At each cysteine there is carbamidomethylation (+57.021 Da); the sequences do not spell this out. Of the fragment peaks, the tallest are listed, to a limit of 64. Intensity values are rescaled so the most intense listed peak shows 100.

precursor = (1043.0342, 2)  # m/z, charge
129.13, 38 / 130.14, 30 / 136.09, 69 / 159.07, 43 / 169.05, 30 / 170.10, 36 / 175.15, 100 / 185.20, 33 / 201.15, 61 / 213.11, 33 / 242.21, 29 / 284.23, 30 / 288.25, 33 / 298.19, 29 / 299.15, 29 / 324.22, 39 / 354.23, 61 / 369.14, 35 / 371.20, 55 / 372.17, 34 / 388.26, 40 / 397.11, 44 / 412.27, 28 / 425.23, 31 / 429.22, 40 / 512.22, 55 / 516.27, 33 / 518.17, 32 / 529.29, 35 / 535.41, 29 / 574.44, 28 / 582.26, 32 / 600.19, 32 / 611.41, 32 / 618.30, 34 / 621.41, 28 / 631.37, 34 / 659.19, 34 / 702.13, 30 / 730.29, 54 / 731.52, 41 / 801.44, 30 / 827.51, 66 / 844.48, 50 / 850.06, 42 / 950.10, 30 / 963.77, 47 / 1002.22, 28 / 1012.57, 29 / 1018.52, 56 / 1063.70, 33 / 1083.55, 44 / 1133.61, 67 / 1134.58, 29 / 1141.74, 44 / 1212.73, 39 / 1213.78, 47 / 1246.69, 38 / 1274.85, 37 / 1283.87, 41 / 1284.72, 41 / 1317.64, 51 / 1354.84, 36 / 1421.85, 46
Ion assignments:
175.15	y1 +R
288.25	y2 +L
516.27	y4 +EV
631.37	y5 +D
730.29	y6 +V
827.51	y7 +P
1012.57	y9 +GQ
1083.55	y10 +A
1421.85	y14
159.07	b2 +AS
388.26	b4 +QT
535.41	b5 +F
371.20	b4-NH3
First choice: ASQTFEPAGLAGQPVDEVLR
ID confidence: almost certain
Intensity explained: 24%; Backbone bonds with an ion: 12 of 19; Order taken from the database: A1-S2, Q3-T4, P7-L10, G12-Q13, E17-V18

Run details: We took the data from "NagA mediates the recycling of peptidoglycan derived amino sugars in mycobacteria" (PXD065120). The sample is from Mycolicibacterium smegmatis. Conditions of this sample: material: whole cells; medium: Middlebrook 7H9; time: mid-exponential phase (OD600 0.8); genotype: wild type. enzyme=trypsin. Analysis was carried out on Orbitrap Fusion. Expect fragment mass errors of up to 0.5 m/z.